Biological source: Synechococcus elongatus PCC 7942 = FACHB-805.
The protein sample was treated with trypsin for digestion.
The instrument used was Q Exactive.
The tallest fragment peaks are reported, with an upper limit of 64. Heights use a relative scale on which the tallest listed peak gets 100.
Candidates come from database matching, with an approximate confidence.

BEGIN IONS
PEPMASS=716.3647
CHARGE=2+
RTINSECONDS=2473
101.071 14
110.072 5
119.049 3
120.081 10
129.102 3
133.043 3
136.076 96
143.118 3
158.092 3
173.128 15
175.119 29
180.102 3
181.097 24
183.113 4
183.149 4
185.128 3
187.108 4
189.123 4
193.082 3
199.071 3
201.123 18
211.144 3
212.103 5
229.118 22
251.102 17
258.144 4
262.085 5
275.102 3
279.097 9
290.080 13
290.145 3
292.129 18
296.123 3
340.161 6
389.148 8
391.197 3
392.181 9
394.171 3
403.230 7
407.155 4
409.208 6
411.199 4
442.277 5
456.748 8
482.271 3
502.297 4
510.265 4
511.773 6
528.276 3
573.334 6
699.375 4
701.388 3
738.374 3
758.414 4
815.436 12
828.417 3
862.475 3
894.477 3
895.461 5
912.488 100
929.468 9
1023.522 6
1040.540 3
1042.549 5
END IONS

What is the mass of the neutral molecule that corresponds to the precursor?
Result 1430.715 Da; calc: (m/z − 1.00728) × 2.

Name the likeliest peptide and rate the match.
IDYQPGGQAVLDR (very high)

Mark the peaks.
175.119 → y1
290.145 → y2
403.230 → y3
502.297 → y4
573.334 → y5
701.388 → y6
758.414 → y7
815.436 → y8
912.488 → y9
456.748 → y9++
1040.540 → y10
229.118 → b2
392.181 → b3
158.092 → y1-NH3
894.477 → y9-H2O
895.461 → y9-NH3
1023.522 → y10-NH3
511.773 → y10-H2O++
201.123 → a2
212.103 → PGG internal
251.102 → DY-CO internal
279.097 → DY internal
292.129 → YQ internal
340.161 → QPGG internal
407.155 → DYQ internal
411.199 → PGGQA internal
510.265 → PGGQAV internal
101.071 → imm Q
136.076 → imm Y

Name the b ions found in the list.
b2 and b3.

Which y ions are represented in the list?
y1, y2, y3, y4, y5, y6, y7, y8, y9 and y10.

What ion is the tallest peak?
It is y9 at m/z 912.488: the last 9 residues (PGGQAVLDR), charge 1+.

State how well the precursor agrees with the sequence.
The m/z calculates to 716.3650, so the error is -0.4 ppm.